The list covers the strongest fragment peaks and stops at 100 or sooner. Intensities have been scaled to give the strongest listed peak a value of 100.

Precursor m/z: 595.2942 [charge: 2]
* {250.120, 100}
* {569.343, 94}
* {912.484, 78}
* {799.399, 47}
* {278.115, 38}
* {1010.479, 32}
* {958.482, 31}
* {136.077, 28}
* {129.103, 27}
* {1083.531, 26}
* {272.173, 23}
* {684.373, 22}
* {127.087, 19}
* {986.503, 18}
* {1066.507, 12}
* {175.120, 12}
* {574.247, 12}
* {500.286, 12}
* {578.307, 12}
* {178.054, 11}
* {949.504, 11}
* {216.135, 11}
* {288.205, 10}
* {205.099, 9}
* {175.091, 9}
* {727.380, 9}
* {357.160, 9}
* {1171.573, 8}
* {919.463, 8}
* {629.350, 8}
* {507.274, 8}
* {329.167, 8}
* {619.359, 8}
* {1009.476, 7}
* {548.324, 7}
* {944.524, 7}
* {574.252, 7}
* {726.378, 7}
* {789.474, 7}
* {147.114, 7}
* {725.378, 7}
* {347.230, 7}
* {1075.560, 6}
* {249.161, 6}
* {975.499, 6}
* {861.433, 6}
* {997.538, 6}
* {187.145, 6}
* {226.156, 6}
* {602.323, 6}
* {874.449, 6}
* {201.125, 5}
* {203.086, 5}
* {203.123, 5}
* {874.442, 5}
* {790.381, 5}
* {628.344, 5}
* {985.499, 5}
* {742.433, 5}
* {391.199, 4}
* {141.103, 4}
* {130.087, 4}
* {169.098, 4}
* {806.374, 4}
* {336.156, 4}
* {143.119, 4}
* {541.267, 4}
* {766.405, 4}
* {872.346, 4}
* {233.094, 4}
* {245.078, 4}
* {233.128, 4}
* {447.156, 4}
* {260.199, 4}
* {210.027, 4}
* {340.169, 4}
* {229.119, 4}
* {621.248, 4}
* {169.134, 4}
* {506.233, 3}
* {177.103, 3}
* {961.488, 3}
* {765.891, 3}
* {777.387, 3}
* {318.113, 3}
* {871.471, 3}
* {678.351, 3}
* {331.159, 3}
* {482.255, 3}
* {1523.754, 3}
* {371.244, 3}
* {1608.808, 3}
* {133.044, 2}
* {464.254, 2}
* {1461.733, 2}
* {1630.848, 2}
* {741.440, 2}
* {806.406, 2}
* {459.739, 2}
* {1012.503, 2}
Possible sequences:
1. (+57.02)-GYLDDPTVPR 80%
Precursor neutral mass: 1188.574 Da
Assignments: 250.120 [a2], 569.343 [y5], 912.484 [y8], 799.399 [y7], 278.115 [b2], 136.077 [imm Y], 272.173 [y2], 684.373 [y6], 175.120 [y1], 1075.560 [y9], 201.125 [internal TV], 391.199 [b3], 229.119 [internal LD], 621.248 [b5], 506.233 [b4], 371.244 [y3]

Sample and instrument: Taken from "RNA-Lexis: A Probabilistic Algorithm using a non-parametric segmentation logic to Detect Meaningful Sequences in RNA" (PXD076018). Species sampled: Homo sapiens. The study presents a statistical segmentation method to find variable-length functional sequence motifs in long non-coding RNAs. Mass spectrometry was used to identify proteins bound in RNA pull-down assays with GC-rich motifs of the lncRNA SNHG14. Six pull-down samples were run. Proteins were subjected to digestion with trypsin. Note that the instrument was Orbitrap Exploris 480. Multiply charged fragments may be listed at their singly charged m/z, since the data were charge-deconvoluted.